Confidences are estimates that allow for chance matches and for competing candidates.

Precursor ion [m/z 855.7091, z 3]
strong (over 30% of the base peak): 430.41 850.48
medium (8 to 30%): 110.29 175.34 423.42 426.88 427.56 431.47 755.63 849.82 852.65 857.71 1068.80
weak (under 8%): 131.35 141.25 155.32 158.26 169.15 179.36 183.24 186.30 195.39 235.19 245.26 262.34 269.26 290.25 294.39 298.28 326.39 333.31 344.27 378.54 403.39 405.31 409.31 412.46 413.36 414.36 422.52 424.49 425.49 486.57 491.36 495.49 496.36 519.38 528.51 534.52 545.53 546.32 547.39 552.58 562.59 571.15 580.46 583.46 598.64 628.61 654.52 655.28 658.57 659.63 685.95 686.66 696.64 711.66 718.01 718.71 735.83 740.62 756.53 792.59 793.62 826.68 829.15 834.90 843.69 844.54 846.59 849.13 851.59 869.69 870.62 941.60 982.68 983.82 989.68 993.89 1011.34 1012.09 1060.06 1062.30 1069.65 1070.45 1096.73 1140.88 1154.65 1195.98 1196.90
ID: GTQGVHC[Carbamidomethyl]EINVDDC[Trioxidation]HPPLDPASR [90%]
Calculated mass: 2564.1020 Da; Mass error: +1.4 ppm; Cleavages seen: 17 of 22; Source protein: Neurogenic locus notch homolog protein 1 (Notch1, Q01705); Residues: 1212-1234; Species: Mus musculus
Ions assigned:
Imm-H 110.29
b2-18 141.25
y1 175.34
y2 262.34
b4-18 326.39
y3 333.31
b4 344.27
y4-18 412.46
y8^2 426.88
y4 430.41
y4 M+1 431.47
y5 545.53
b6 580.46
y11^2 628.61
y6 658.57
y12^2 685.95
b7 740.62
y7 755.63
y7 M+1 756.53
y14^2 792.59
y8 852.65
b15^2 857.71
b8 869.69
b8 M+1 870.62
b9 982.68
y9 989.68
b19^2 1068.80
b10 1096.73

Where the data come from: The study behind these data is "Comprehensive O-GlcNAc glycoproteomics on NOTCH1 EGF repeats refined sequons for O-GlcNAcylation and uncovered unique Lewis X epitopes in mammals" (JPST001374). Sample source (organism): Mus musculus. The study maps O-GlcNAc glycans on the EGF repeats of mouse NOTCH1 fragments expressed in HEK293T cells to refine the sequon for EOGT-dependent O-GlcNAcylation. Fragments were co-expressed with EOGT alone or together with the fucosyltransferases FUT1, FUT2 or FUT9 to test the fucosylation of O-GlcNAc glycans, such as Lewis X. The peptides come from proteins digested with trypsin. Mass spectrometer: Orbitrap Fusion. Fragmentation method: HCD. Low-resolution MS/MS; allow 0.5 m/z on fragment masses.